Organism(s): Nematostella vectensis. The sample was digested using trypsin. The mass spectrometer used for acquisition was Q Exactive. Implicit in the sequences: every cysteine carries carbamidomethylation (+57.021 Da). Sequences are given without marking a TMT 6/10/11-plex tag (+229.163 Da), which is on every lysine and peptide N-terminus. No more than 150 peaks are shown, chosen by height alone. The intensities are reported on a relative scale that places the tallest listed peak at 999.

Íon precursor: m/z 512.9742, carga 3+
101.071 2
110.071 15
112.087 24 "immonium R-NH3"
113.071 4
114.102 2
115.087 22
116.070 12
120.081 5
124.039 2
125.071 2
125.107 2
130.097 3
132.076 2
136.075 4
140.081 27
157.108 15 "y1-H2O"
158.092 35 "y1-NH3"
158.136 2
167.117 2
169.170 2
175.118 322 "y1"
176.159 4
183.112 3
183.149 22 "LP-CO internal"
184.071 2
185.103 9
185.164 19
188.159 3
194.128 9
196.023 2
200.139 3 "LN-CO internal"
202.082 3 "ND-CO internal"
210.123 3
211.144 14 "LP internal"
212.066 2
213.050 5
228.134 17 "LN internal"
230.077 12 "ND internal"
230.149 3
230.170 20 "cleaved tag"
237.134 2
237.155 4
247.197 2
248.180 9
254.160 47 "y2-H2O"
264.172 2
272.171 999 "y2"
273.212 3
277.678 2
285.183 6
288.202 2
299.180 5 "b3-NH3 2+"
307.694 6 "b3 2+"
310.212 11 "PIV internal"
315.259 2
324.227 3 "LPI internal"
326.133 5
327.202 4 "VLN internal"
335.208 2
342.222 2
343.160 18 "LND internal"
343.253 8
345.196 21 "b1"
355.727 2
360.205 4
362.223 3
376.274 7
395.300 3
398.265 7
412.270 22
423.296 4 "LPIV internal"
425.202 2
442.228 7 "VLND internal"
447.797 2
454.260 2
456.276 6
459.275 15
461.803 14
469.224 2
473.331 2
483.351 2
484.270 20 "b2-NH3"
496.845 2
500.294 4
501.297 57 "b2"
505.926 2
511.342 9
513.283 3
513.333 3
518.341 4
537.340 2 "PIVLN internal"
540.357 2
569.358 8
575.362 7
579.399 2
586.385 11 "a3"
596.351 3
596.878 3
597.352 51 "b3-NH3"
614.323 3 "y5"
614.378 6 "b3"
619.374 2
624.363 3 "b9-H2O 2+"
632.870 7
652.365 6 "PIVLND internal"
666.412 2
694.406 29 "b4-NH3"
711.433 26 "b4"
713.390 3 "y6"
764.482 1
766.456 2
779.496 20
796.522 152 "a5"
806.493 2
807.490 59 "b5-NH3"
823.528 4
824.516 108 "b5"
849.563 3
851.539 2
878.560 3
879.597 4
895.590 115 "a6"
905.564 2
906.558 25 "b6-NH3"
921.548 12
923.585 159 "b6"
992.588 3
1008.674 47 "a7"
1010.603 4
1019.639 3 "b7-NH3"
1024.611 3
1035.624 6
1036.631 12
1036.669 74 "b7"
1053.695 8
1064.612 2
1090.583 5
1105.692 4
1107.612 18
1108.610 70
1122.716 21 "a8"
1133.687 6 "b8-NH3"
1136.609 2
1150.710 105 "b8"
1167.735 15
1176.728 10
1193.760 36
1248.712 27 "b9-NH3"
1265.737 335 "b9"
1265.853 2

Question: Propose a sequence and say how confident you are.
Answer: DRLPIVLNDPR (0.99)